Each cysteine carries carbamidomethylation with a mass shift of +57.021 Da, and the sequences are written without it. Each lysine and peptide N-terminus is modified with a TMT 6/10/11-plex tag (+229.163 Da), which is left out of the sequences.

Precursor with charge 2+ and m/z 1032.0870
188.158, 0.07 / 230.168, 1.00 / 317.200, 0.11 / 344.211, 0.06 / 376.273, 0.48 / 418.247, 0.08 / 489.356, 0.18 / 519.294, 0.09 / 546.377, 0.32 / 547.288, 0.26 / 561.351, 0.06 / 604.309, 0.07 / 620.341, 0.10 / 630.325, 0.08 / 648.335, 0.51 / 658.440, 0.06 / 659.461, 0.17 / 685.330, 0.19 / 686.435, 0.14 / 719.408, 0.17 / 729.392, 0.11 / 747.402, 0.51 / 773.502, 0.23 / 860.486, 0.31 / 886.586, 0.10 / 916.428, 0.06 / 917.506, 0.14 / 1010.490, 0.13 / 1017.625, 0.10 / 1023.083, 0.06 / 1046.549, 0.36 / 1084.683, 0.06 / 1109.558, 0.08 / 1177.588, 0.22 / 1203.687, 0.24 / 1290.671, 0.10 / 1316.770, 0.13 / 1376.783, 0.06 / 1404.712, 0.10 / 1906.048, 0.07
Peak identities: 376.273 is y(1) | 489.356 is y(2) | 546.377 is y(3) | 659.461 is y(4) | 773.502 is y(5) | 886.586 is y(6) | 1017.625 is y(7) | 1203.687 is y(9) | 1316.770 is y(10) | 317.200 is b(1) | 418.247 is b(2) | 547.288 is b(3) | 648.335 is b(4) | 747.402 is b(5) | 860.486 is b(6) | 917.506 is b(7) | 1046.549 is b(8) | 1177.588 is b(9) | 1290.671 is b(10) | 1404.712 is b(11) | 630.325 is b(4)-H2O | 729.392 is b(5)-H2O | 519.294 is a(3) | 620.341 is a(4) | 719.408 is a(5) | 1023.083 is precursor-H2O++ | 230.168 is whole tag
Rank 1: STETVIGEMINLGLK (confidence 0.99)
Chemical formula: C85[13C]8H161N19[15N]2O28S
Calculated monoisotopic mass: 2062.1750 Da
Bonds covered: 14 of 14
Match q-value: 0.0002
Stretches of unproven order: none

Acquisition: Cleaved with trypsin. Precursor fragmentation: HCD.